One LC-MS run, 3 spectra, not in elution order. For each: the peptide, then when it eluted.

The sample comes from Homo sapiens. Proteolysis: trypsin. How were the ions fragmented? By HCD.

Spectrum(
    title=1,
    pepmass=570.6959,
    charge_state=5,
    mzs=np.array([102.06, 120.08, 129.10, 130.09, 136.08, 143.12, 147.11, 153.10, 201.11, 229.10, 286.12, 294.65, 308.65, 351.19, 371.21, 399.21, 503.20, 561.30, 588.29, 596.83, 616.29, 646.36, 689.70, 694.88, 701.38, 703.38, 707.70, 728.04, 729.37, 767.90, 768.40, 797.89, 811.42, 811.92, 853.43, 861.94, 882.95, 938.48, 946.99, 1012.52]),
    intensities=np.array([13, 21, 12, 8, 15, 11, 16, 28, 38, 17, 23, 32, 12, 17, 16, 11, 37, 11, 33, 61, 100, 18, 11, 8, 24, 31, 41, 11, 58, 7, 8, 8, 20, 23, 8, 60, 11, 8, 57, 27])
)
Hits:
  ARDC[Carbamidomethyl]LIPMGITSENVAERFGISREK - 99%
Ion assignments: 102.06 imm E, 120.08 imm F, 129.10 y1-H2O, 130.09 y1-NH3, 147.11 y1, 201.11 internal PM-CO, 229.10 internal PM, 286.12 internal PMG, 308.65 b5++, 399.21 internal IPMG, 503.20 b4, 561.30 y9++, 588.29 a5, 596.83 y10++, 616.29 b5, 646.36 y11++, 701.38 a6, 703.38 y12++, 707.70 y19+++, 729.37 b6, 767.90 y13++, 768.40 y13++ isotope, 811.42 y14++, 811.92 y14++ isotope, 853.43 y15-NH3++, 861.94 y15++, 938.48 y17-NH3++, 946.99 y17++, 1012.52 y18++
RT (min): 155.7

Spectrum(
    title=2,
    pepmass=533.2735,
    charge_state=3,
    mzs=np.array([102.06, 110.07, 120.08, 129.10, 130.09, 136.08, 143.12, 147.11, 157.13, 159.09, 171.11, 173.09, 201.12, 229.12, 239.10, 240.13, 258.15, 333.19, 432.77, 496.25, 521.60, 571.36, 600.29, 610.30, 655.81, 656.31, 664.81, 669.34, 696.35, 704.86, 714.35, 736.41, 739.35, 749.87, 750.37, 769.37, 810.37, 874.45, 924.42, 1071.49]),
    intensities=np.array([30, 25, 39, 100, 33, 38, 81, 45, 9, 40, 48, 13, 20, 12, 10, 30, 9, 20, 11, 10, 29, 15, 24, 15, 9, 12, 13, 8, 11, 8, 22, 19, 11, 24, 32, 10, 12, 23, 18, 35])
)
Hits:
  VAVEKFNAENYWK - 99%
Ion assignments: 102.06 imm E, 120.08 imm F, 129.10 y1-H2O, 130.09 y1-NH3, 136.08 imm Y, 143.12 a2, 147.11 y1, 159.09 imm W, 171.11 b2, 201.12 internal VE-CO, 229.12 internal VE, 240.13 internal EK-H2O, 258.15 internal EK, 333.19 y2, 496.25 y3, 600.29 y9++, 610.30 y4, 655.81 y10-H2O++, 656.31 y10-NH3++, 664.81 y10++, 714.35 y11++, 739.35 y5, 749.87 y12++, 750.37 y12++ isotope, 810.37 y6, 924.42 y7, 1071.49 y8
RT (min): 115.9

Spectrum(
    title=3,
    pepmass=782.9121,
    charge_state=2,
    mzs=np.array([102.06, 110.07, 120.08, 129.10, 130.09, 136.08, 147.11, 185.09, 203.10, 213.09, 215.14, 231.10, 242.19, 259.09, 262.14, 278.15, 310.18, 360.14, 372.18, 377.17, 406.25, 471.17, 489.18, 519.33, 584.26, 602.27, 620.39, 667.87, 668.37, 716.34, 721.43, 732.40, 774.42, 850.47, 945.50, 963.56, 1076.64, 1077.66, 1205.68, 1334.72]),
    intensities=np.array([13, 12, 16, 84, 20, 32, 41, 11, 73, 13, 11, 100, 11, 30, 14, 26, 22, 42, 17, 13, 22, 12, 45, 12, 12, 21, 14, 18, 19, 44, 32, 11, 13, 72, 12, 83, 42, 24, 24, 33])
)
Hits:
  TEEELLETTLKMK - 99%
Ion assignments: 102.06 imm E, 129.10 y1-H2O, 130.09 y1-NH3, 147.11 y1, 203.10 a2, 213.09 b2-H2O, 215.14 internal TL, 231.10 b2, 242.19 internal LK, 259.09 internal EE, 278.15 y2, 360.14 b3, 372.18 internal EEL, 406.25 y3, 471.17 b4-H2O, 489.18 b4, 519.33 y4, 584.26 b5-H2O, 602.27 b5, 620.39 y5, 667.87 y11++, 668.37 y11++ isotope, 721.43 y6, 850.47 y7, 963.56 y8, 1076.64 y9, 1205.68 y10, 1334.72 y11
RT (min): 133.4